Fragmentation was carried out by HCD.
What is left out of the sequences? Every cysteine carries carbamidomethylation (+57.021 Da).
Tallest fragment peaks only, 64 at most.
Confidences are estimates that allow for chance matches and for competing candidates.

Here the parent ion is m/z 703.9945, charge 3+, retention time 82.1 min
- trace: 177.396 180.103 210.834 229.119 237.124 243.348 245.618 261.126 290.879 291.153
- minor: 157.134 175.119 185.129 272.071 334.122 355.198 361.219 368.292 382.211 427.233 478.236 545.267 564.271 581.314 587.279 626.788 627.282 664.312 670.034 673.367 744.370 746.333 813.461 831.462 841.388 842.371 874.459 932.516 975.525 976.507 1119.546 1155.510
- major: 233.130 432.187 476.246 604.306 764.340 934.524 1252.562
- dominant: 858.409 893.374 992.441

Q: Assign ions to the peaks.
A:
- y1, 175.119
- y3, 361.219
- y4, 476.246
- y5, 604.306
- y6, 764.340
- y7, 893.374
- y8, 992.441
- y9, 1155.510
- y10, 1252.562
- y10^2+, 626.788
- y14^2+, 842.371
- b2, 185.129
- b5, 427.233
- b7, 581.314
- b8, 744.370
- b9, 858.409
- y5-NH3, 587.279
- y6-H2O, 746.333
- b7-NH3, 564.271
- b9-NH3, 841.388
- a2, 157.134
- VE internal, 229.119
- PY-CO internal, 233.130
- PY internal, 261.126
- NPGY internal, 432.187

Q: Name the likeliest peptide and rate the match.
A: LAAGNPGYNPYVECQDSVR (prob. 99%)

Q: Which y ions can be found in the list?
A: y1, y3, y4, y5, y6, y7, y8, y9, y10 and y14.

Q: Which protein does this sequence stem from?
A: Lipolysis-stimulated lipoprotein receptor (LSR, Q86X29), residues 153 to 171.

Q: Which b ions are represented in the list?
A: b2, b5, b7, b8 and b9.

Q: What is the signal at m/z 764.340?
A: The peak at m/z 764.340 is the ion y6, which here means the last 6 residues (CQDSVR), charge 1+.